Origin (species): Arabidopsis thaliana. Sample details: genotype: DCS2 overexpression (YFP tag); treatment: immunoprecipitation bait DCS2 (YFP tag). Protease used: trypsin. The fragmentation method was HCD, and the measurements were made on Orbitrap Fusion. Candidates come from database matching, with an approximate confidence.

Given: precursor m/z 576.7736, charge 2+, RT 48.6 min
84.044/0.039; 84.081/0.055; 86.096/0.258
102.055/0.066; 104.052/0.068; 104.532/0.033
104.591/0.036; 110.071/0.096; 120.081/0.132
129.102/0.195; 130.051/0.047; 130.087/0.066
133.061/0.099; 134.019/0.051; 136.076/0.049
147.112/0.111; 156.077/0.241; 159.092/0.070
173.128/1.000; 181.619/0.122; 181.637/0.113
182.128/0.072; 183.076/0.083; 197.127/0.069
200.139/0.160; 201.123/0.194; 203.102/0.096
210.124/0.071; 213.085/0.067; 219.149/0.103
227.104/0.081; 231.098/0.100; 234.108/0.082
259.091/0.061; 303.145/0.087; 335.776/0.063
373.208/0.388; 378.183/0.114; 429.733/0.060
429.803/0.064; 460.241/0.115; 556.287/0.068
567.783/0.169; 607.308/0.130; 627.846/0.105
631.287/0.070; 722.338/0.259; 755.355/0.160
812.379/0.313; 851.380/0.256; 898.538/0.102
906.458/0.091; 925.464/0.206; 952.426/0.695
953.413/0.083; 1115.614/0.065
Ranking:
  SLTEDFSPEK	99%
PTMs: none
Intensity explained: 54%
Backbone bonds with an ion: 7 of 9
Peptide ends: one end was not made by the enzyme
Order taken from the database: S1-L2, P8-E9
Peak identities: 84.044 -> Imm-E-H2O; 84.081 -> Imm-K-NH3; 86.096 -> Imm-L/I; 102.055 -> Imm-E; 120.081 -> Imm-F; 129.102 -> y1-H2O; 130.087 -> y1-NH3; 147.112 -> y1; 173.128 -> a2; 201.123 -> b2; 203.102 -> internal-TE-CO; 227.104 -> internal-PE; 231.098 -> internal-TE; 373.208 -> y3; 460.241 -> y4; 607.308 -> y5; 722.338 -> y6; 851.380 -> y7; 952.426 -> y8